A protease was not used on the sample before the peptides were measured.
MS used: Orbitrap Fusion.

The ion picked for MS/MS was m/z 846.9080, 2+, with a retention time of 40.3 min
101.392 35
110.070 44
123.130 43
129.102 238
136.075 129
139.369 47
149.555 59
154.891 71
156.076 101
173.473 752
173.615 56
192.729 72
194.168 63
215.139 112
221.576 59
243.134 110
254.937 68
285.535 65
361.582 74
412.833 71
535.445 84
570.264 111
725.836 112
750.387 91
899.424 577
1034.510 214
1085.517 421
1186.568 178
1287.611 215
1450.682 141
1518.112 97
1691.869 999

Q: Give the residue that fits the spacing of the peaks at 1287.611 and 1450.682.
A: A gap of 163.071 fits tyrosine (Y), residue mass 163.063.

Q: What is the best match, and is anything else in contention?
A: EIYTTSVTLDREEH, 99%

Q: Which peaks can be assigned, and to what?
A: imm(H) (110.070), imm(Y) (136.075), y1 (156.076), a2 (215.139), b2 (243.134), y4 (570.264), y12^2+ (725.836), y7 (899.424), y9 (1085.517), y10 (1186.568), y11 (1287.611), y12 (1450.682)

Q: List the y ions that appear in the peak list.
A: y1, y4, y7, y9, y10, y11 and y12.

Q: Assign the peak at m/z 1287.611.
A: The annotation at m/z 1287.611 is y11, which stands for the last 11 residues (TTSVTLDREEH), charge 1+.

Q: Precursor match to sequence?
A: The computed m/z is 846.9074; the error is therefore +0.7 ppm.